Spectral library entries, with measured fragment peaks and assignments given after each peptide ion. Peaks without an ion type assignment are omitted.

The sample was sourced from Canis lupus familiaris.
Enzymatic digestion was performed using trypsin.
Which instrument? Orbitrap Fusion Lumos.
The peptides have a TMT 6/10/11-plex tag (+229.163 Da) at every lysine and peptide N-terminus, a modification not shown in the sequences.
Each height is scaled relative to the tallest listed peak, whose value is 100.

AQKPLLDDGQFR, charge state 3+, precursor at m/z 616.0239
120.080[11][immonium F] 158.092[8][y1-NH3] 175.119[30][y1]
230.170[86][cleaved tag] 273.212[8][a1] 301.207[21][b1]
305.161[15][y2-NH3] 401.271[6][a2] 429.266[22][b2]
439.255[6][int PLLD] 507.268[100][y4] 622.295[45][y5]
737.323[12][y6] 758.528[26][a3] 786.523[32][b3]
850.404[8][y7] 968.666[17][a5] 996.661[24][b5]
1060.542[46][y9] 1109.745[19][b6] 1224.774[31][b7]
1339.798[49][b8] 1396.823[13][b9] 1417.798[8][y10]
1524.880[13][b10] 1545.860[9][y11]
Conf.: 99%

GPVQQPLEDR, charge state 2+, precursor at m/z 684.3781
101.071[9][immonium Q] 112.087[7][immonium R-NH3] 158.092[17][y1-NH3]
175.119[91][y1] 230.170[100][cleaved tag] 259.197[15][a1]
287.191[38][b1] 290.146[49][y2] 455.216[12][int PLED]
455.318[21][a3] 483.313[42][b3] 611.372[79][b4]
612.300[26][y5-NH3] 629.325[39][y5] 675.868[11][prec-NH3++]
711.437[31][a5] 739.431[89][b5] 757.384[14][y6]
885.447[17][y7] 1078.616[24][b8] 1081.561[36][y9]
1193.636[20][b9]
Conf.: 99%

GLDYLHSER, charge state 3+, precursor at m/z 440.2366
110.071[27][immonium H] 136.075[48][immonium Y] 158.092[4][y1-NH3]
175.118[24][y1] 225.098[7][int HS] 230.170[30][cleaved tag]
251.150[4][int LH] 255.624[3][y4-H2O++] 264.629[12][y4++]
287.191[3][b1] 372.281[4][a2] 391.194[24][y3]
400.275[11][b2] 511.227[3][y4-NH3] 515.303[100][b3]
528.253[24][y4] 641.335[3][y5] 650.372[8][a4]
678.367[16][b4] 804.406[3][y6] 1015.481[3][y8-NH3]
Conf.: 99%